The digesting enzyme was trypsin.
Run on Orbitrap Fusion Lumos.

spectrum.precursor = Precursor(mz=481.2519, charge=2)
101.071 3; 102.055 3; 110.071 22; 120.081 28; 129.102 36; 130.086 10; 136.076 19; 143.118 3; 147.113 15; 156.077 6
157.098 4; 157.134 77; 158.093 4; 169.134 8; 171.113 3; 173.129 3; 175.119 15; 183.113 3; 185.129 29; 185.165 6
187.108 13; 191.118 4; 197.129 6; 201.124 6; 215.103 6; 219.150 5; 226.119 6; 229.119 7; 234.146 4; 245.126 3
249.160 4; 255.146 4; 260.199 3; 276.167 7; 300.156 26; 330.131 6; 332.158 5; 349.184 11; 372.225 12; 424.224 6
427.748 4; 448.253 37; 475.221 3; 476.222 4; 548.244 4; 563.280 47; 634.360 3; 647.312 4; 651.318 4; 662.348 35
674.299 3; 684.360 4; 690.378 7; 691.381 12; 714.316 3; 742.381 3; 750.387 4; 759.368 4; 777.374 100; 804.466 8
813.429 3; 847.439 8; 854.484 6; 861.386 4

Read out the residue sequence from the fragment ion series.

Converting the precursor at m/z 481.2519 (2+) to neutral mass gives 960.489 Da.

y series (read from the C-terminus; start 19.018, water plus a proton):
y1 175.119: +156.101 = R
y3 349.184: +174.065 = possibly S + S
y4 448.253: +99.069 = V
y5 563.280: +115.027 = D
y6 662.348: +99.068 = V
y7 777.374: +115.026 = D
Spacing between the final y ion and MH+: 184.12 = a mass that would fit A + L/I

The b ladder begins at 1.007 (a proton) and is read from the N-terminus:
b2 185.129: +184.122 = a mass that would fit A + L/I
b3 300.156: +115.027 = D

Together the steps give [184.122]DVDV[174.065]R, with each open stretch written as its mass.

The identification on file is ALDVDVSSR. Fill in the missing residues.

184.122 = AL (calculated 184.121)
174.065 = SS (calculated 174.064)
Peptide mass: 960.488 Da (calculated).

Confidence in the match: 0.99
Fragment ions: 175.119 = y1+, 349.184 = y3+, 448.253 = y4+, 563.280 = y5+, 662.348 = y6+, 777.374 = y7+, 185.129 = b2+, 300.156 = b3+, 158.093 = y1-NH3+, 245.126 = y2-NH3+, 332.158 = y3-NH3+, 759.368 = y7-H2O+, 157.134 = a2+, 187.108 = int(VS), 201.124 = int(LD-CO), 215.103 = int(DV), 229.119 = int(LD), 330.131 = int(DVD)